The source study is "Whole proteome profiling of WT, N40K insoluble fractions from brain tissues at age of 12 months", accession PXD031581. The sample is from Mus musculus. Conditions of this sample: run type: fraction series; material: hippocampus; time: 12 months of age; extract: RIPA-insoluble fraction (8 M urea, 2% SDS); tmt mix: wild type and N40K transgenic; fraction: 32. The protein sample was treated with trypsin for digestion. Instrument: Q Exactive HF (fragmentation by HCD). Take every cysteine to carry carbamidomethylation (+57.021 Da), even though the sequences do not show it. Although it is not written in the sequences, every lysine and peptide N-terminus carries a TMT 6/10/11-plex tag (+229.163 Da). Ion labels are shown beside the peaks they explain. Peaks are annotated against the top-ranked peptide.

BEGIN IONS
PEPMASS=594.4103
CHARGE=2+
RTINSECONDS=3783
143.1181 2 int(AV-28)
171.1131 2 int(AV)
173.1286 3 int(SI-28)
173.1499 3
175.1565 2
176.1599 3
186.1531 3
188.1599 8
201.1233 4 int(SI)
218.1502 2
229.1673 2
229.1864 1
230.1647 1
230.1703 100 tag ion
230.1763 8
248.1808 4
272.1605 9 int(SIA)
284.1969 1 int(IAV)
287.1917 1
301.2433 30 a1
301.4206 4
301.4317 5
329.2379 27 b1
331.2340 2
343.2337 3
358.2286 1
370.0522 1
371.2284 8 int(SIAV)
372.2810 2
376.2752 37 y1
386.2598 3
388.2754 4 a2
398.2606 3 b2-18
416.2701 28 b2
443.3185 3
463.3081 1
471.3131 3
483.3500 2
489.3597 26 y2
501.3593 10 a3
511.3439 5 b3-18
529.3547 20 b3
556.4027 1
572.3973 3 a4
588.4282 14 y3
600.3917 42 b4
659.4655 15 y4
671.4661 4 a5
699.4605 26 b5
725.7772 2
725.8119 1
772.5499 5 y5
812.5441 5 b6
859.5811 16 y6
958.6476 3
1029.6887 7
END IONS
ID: VSIAVIK (99%)
Elemental formula: C50[13C]8H104N10[15N]2O13; Calculated monoisotopic mass: 1186.8055 Da; Precursor error: +0.5 ppm; Share of listed intensity explained: 84%; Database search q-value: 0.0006; Source protein: Dual specificity mitogen-activated protein kinase kinase 1 (Map2k1, P31938); Organism: Mus musculus; Precursor neutral mass: 1186.806 Da